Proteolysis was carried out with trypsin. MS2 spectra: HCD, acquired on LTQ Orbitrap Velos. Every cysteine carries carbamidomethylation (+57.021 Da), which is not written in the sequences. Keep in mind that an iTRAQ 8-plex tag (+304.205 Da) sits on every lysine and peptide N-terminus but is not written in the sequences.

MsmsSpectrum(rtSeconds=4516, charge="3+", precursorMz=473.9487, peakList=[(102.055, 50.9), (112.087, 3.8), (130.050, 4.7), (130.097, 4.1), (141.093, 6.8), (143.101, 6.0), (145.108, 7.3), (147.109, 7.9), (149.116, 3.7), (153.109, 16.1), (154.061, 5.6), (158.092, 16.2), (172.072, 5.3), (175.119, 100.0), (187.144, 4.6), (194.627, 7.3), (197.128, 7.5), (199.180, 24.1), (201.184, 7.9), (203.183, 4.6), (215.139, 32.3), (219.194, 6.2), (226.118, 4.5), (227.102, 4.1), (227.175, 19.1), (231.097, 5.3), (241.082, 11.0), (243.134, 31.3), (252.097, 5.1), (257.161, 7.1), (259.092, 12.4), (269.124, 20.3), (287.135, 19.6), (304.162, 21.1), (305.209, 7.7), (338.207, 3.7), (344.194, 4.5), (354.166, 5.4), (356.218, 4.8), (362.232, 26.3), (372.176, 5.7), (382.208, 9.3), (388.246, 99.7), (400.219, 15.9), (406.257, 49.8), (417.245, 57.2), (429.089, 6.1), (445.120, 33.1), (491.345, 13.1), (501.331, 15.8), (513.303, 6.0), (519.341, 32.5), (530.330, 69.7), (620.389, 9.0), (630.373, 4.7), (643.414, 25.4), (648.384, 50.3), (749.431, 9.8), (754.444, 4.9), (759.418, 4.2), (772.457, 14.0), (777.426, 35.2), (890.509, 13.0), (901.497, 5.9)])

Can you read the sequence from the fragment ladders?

The 3+ precursor ion, m/z 473.9487, has neutral mass 1418.824 Da.

y series | from C-terminus | start H2O + H+ (19.018):
y1 175.119: +156.101 = R
y2 304.162: +129.043 = E
y3 417.245: +113.083 = L/I
y4 530.330: +113.085 = L/I
y5 643.414: +113.084 = L/I
y6 772.457: +129.043 = E
y7 901.497: +129.040 = E
Taking the last y ion from MH+ leaves 518.33 = a gap that could be L/I + T, after taking off the terminal +304.21

b series read N-terminus first; origin at a proton (1.007):
b1 406.257: +405.250 = T with the terminal +304.21
b2 519.341: +113.084 = L/I
b3 648.384: +129.043 = E
b4 777.426: +129.042 = E
b5 890.509: +113.083 = L/I

Peptide match TLEEILLER; calc. mass 1418.829 Da. Telling L from I takes more than these masses.

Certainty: very strong, 99%
Peak annotations: 175.119 = y1 | 304.162 = y2 | 417.245 = y3 | 530.330 = y4 | 643.414 = y5 | 772.457 = y6 | 901.497 = y7 | 406.257 = b1 | 519.341 = b2 | 648.384 = b3 | 777.426 = b4 | 890.509 = b5 | 158.092 = y1-NH3 | 287.135 = y2-NH3 | 400.219 = y3-NH3 | 513.303 = y4-NH3 | 754.444 = y6-H2O | 501.331 = b2-H2O | 630.373 = b3-H2O | 759.418 = b4-H2O | 491.345 = a2 | 620.389 = a3 | 749.431 = a4 | 199.180 = internal IL-CO | 215.139 = internal LE-CO | 227.175 = internal IL | 231.097 = internal EE-CO | 241.082 = internal EE-H2O | 243.134 = internal LE | 259.092 = internal EE | 338.207 = internal EIL-H2O | 354.166 = internal LEE-H2O | 356.218 = internal EIL | 372.176 = internal LEE | 102.055 = E immonium | 112.087 = R-NH3 immonium | 305.209 = tag ion